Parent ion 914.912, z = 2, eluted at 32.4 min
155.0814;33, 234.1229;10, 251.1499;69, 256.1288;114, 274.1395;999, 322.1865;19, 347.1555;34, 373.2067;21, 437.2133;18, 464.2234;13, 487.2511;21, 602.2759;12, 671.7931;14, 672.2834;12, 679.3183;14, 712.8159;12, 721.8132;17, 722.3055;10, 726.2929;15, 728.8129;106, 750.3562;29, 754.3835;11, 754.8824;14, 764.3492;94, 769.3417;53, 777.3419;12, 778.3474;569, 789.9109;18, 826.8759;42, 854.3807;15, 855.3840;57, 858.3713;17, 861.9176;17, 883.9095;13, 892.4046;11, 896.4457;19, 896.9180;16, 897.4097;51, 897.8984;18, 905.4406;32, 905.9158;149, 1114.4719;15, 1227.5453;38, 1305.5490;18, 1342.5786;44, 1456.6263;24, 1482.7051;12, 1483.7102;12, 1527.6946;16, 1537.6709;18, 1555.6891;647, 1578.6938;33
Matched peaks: 274.1395: y3 +PGT; 373.2067: y4 +V; 487.2511: y6 +GG; 602.2759: y7 +D; 1578.6938: y15; 858.3713: y16^2 +H; 251.1499: b2 +LH; 322.1865: b3 +A; 437.2133: b4 +D; 726.2929: b6 +C(cam)E; 854.3807: b7 +K; 1114.4719: b9 +EM; 1227.5453: b10 +L; 1342.5786: b11 +D; 671.7931: b11^2; 1456.6263: b13 +GG; 728.8129: b13^2; 1555.6891: b14 +V; 778.3474: b14^2; 826.8759: b15^2 +P; 855.3840: b16^2 +G; 256.1288: y3-H2O; 1537.6709: b14-H2O; 769.3417: b14-H2O^2; 1527.6946: a14; 905.9158: parent-H2O^2; 155.0814: PG internal
Peptide: LHADC(cam)EKEMLDGGVPGT
How sure: 99%
Alternatives: n/a
Modified residues: carbamidomethylation on C5
Matched intensity: 86%
Bonds covered: 13 of 16
Order not fixed by the main ion series: C5-E6, E8-M9

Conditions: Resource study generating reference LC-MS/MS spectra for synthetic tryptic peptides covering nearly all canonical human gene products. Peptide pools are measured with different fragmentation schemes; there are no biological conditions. Conditions of this sample: run type: standard. Tandem mass spectra were obtained by HCD. Material: synthetic peptides.